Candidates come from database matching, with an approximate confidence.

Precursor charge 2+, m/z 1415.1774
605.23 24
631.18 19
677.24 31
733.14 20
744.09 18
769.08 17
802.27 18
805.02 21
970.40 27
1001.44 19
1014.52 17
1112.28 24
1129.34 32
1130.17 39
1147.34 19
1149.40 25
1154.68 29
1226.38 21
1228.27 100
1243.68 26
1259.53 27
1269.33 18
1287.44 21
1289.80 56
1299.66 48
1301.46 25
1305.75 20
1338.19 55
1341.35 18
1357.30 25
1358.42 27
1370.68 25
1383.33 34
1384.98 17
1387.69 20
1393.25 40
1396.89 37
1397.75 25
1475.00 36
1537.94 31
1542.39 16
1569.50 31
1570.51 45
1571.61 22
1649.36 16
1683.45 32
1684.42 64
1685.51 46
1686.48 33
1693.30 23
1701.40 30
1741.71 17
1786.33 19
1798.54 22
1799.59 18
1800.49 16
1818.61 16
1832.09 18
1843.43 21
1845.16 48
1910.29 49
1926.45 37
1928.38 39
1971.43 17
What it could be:
#1 TLQAVQYVQDNPDEVC[Carbamidomethyl]PAGWKPGEK (0.90)
Formula: C124H189N33O41S
Theoretical neutral mass: 2828.3439 Da
Explained intensity: 19%
Bond coverage: 7 of 24
Organism: Ceratopteris richardii
Measured neutral mass: 2828.340 Da
Order not shown by the fragments: T1-V8, P12-E14, C16-G19, W20-K25
Ions assigned:
744.09,y6+
1129.34,y10+
1228.27,y11+ +V
1569.50,y14+ +PDE
1683.45,y15+ +N
1798.54,y16+ +D
1926.45,y17+ +Q
1112.28,y10-NH3+
1843.43,b16-NH3+
1357.30,y12+ or b12+
1799.59,y16+ iso1

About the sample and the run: Sample organism: Ceratopteris richardii. Peptides were produced with trypsin as the protease. Acquisition was done on Orbitrap Fusion. The fragment scans are low resolution (about ±0.5 m/z).